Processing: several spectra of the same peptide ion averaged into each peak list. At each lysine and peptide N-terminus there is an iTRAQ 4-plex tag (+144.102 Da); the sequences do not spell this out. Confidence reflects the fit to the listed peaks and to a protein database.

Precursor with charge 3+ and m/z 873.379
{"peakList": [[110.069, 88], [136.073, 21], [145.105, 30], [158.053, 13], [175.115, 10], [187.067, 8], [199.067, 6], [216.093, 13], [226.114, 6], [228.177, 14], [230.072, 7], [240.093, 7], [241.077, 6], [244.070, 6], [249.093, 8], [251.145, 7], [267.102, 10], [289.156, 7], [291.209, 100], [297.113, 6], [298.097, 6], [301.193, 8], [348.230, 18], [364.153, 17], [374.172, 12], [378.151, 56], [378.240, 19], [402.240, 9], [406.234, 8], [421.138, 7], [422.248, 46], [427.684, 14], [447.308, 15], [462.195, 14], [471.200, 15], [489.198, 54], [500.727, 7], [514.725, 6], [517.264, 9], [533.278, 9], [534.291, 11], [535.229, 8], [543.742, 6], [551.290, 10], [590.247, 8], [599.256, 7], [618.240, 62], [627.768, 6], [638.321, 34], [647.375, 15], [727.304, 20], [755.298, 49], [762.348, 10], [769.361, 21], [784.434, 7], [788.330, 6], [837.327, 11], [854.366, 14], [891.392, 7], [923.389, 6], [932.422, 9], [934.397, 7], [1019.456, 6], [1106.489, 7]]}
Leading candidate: NDDEHVSQQGEESSYMSEMK [99%]
Mods: only the fixed ones; Chemical formula: C100[13C]6H164N28[15N]2O43S2; Theoretical neutral mass: 2617.1152 Da; Order not fixed by the main ion series: N1-D2
Peak assignments:
110.069	imm. H
136.073	imm. Y
145.105	intact tag
187.067	int. GE
216.093	int. SQ
249.093	int. EH-H2O
267.102	int. EH
291.209	y1
374.172	b2
378.151	b5++
422.248	y2
427.684	b6++
462.195	b7-H2O++
471.200	b7++
489.198	b3
533.278	y3-H2O
535.229	b8++
551.290	y3
590.247	b9-H2O++
599.256	b9++
618.240	b4
627.768	b10++
638.321	y4
727.304	a5
755.298	b5
769.361	y5
837.327	b6-NH3
854.366	b6
923.389	b7-H2O
932.422	y6
1019.456	y7
1106.489	y8

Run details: Sample organism: Plasmodium falciparum. Ions fragmented via HCD.